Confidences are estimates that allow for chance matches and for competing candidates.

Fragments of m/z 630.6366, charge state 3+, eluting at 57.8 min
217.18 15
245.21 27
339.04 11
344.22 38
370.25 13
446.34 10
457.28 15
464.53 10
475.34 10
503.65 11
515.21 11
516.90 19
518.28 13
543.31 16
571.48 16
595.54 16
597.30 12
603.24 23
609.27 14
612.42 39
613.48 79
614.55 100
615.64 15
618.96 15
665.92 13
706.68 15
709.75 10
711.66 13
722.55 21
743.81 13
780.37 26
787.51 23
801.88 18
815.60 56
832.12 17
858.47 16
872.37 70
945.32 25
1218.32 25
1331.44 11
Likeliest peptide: ASENAEDDISADLLDAIK
Confidence in the match: 99%
Modifications: none; Chemical formula: C78H128N20O34; Precursor error: -1.2 ppm; Intensity explained: 39%; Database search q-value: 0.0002; Organism: Verticillium longisporum
Peak assignments:
217.18 15 ?
245.21 27 ?
339.04 11 ?
344.22 38 ?
370.25 13 ?
446.34 10 y4
457.28 15 ?
464.53 10 ?
475.34 10 ?
503.65 11 ?
515.21 11 ?
516.90 19 b10++
518.28 13 ?
543.31 16 b11-H2O++
571.48 16 ?
595.54 16 ?
597.30 12 ?
603.24 23 ?
609.27 14 ?
612.42 39 ?
613.48 79 ?
614.55 100 ?
615.64 15 ?
618.96 15 ?
665.92 13 ?
706.68 15 ?
709.75 10 y13++
711.66 13 ?
722.55 21 b14++
743.81 13 ?
780.37 26 b15++
787.51 23 y7
801.88 18 y15++
815.60 56 b16++
832.12 17 b8
858.47 16 y8
872.37 70 b17++
945.32 25 b9 or y9
1218.32 25 b12
1331.44 11 b13

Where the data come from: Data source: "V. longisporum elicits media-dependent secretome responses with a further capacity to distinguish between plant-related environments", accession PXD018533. Source organism: Verticillium longisporum. Conditions of this sample: strain: Vl43; material: culture supernatant (exoproteome); medium: simulated xylem medium; time: 4 days in test medium after 4 days pre-culture. Enzyme: trypsin. Peptides were fragmented with CID and the spectra were recorded on LTQ Orbitrap Velos. Expect fragment mass errors of up to 0.5 m/z.